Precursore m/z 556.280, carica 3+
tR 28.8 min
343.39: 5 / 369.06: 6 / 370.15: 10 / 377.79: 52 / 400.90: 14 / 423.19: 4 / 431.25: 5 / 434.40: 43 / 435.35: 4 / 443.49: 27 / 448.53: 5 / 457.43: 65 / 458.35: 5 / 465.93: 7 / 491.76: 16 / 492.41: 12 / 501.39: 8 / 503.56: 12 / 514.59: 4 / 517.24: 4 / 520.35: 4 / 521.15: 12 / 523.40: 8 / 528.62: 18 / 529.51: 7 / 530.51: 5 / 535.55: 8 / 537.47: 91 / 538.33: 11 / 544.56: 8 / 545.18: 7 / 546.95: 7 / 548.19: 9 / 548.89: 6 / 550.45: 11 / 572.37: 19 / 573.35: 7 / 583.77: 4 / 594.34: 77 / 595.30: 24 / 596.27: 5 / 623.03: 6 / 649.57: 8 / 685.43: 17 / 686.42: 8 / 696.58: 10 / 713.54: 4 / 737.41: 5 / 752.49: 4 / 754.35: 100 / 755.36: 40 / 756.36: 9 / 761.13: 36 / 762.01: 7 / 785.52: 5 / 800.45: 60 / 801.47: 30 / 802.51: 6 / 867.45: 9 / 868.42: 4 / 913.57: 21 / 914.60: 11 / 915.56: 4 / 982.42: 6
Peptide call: KLQMALDIC(cam)GNFEK
Match confidence: high, 99%
Lower-ranked matches: nothing close
Bonds covered: 11 of 13
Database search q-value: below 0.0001
Observed mass: 1665.818 Da
Residues the ladder does not order: K1-L2, G10-N11
Assigned peaks: 370.15 is b3 | 377.79 is y6++ | 400.90 is b7++ | 423.19 is y3 | 434.40 is y7++ | 457.43 is b8++ | 491.76 is y8++ | 501.39 is b4 | 537.47 is b9++ | 548.19 is y9++ | 550.45 is precursor-H2O+++ | 572.37 is b5 | 573.35 is b5 13C | 583.77 is y10++ | 594.34 is y5 | 595.30 is y5 13C | 623.03 is b11++ | 649.57 is y11++ | 685.43 is b6 | 686.42 is b6 13C | 696.58 is b12++ | 713.54 is y12++ | 754.35 is y6 | 755.36 is y6 13C | 761.13 is b13++ | 800.45 is b7 | 801.47 is b7 13C | 867.45 is y7 | 868.42 is y7 13C | 913.57 is b8 | 914.60 is b8 13C | 982.42 is y8

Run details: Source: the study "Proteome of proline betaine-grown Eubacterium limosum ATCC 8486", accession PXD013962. Sample: Eubacterium limosum. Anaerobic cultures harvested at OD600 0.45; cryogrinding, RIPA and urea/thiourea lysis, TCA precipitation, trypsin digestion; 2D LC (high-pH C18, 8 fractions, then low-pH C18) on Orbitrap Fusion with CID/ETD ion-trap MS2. Proteins were cut into peptides with trypsin. Spectrometer: Orbitrap Fusion. The fragment scans are low resolution (about ±0.5 m/z).